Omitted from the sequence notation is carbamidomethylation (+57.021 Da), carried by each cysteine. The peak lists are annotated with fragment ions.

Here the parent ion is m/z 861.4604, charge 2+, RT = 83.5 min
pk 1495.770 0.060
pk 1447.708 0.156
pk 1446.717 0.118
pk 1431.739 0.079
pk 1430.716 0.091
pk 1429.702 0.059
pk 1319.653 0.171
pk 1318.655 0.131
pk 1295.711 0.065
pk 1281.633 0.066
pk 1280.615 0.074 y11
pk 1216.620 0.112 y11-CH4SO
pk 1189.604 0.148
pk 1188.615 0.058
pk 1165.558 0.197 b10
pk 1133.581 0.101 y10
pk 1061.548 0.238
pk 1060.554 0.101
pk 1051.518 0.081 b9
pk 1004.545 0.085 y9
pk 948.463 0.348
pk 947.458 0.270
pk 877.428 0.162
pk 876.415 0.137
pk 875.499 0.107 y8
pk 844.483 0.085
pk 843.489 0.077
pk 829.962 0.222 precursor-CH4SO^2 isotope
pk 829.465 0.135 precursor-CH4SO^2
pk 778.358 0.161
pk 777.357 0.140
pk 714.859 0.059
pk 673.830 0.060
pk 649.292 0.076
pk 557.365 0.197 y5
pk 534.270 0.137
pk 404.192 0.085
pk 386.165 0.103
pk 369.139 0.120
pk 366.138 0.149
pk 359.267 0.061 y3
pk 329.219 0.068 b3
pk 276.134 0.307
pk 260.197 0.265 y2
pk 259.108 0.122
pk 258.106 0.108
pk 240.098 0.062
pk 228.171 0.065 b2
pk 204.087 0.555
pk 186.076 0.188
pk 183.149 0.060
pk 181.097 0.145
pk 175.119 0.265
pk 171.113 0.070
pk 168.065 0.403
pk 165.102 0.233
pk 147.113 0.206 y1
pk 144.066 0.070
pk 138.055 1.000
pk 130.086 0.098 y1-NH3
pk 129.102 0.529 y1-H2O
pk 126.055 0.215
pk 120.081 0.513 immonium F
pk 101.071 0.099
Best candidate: KVTLM[+15.9949]EEGFNPTVIK - confident, 99%
Modifications: oxidation on M5 | Elemental formula: C77H128N18O24S | Monoisotopic mass: 1720.9070 Da | Explained intensity: 29% | Cleavages seen: 11 of 14 | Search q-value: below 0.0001 | Protein match: Long-chain fatty acid transport protein 2 (Slc27a2, O35488) | Organism: Mus musculus
Looks chimeric with: FQQEQLAVQDEMVR, 2+, precursor 860.92. Ions: 175.119 -> y1, 276.134 -> b2, 404.192 -> b3, 534.270 -> y4, 777.357 -> y6, 947.458 -> y8, 1060.554 -> y9

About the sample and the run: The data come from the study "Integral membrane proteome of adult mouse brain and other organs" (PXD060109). The sample is from Mus musculus. Sample details: genotype: wild type; material: kidney; extract: integral membrane fraction (carbonate-extracted); time: adult. The protease here was trypsin.